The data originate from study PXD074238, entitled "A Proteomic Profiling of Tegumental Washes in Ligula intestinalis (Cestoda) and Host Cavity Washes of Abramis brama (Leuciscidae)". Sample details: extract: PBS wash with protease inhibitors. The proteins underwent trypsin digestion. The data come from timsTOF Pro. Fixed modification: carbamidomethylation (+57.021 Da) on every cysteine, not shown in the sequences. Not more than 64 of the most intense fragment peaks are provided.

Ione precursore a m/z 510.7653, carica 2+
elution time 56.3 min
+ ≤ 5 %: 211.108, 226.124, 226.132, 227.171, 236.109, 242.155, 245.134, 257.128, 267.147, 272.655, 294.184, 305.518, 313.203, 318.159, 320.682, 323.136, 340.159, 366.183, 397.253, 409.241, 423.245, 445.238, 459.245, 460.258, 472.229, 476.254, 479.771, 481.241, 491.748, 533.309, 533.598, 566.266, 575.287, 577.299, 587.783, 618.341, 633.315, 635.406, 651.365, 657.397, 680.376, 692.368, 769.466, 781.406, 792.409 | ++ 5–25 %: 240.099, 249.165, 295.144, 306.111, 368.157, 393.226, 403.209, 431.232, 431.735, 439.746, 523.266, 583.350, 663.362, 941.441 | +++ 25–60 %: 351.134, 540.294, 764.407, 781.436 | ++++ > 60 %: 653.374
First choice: [+27.9949]-NPQLFFAR - probable
Molecular formula: C48H69N13O12; Calculated mass: 1019.5189 Da; Precursor error: -2.8 ppm; Intensity explained: 61%; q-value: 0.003; Precursor neutral mass: 1019.516 Da; Order not fixed by the main ion series: F6-R8
Fragment annotation: 653.374 (y5) | 540.294 (y4) | 351.134 (b3-NH3) | 781.436 (y6) | 764.407 (y6-NH3) | 393.226 (y3) | 240.099 (b2) | 523.266 (y4-NH3) | 368.157 (b3) | 431.232 (y7-NH3++) | 295.144 (int FF) | 439.746 (y7++) | 340.159 (a3) | 481.241 (b4) | 366.183 (int FFA)